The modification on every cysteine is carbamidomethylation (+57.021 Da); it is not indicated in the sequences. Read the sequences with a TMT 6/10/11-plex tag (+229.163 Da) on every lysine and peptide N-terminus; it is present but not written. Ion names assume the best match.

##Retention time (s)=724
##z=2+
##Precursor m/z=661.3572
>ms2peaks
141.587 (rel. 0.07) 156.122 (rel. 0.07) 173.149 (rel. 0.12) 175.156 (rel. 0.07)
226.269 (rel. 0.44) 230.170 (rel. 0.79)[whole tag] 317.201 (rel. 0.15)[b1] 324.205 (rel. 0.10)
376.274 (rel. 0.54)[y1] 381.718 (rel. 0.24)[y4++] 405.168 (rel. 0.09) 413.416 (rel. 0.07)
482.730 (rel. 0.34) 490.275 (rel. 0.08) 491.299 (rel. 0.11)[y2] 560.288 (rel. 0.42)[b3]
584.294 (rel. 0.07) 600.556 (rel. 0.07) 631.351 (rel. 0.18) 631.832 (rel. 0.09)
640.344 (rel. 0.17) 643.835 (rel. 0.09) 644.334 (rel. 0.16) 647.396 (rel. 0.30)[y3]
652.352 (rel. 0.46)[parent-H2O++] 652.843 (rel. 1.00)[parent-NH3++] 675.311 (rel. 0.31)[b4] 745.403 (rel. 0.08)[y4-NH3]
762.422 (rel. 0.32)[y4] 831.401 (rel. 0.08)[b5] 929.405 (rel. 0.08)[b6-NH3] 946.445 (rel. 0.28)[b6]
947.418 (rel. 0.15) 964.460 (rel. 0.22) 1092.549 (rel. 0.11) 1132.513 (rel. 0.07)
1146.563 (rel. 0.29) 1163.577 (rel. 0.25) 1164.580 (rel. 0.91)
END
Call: SQDDRDK (98%)
Modified residues: only the fixed ones | Elemental formula: C48[13C]8H94N14[15N]2O20 | Theoretical neutral mass: 1320.7039 Da | Precursor mass error: -3.1 ppm | Share of listed intensity explained: 55% | Bond coverage: 5 of 6 | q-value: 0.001 | Source protein: Sodium/potassium-transporting ATPase subunit beta-3 (ATP1B3, P54709) | Order not shown by the fragments: Q2-D3

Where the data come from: Sample source (organism): Homo sapiens. Conditions of this sample: strain: SaOS-2; material: osteosarcoma cells; tmt mix: MST4 overexpression and empty vector control, three replicates each. Digested with trypsin. Spectra were recorded on Orbitrap Fusion using HCD fragmentation.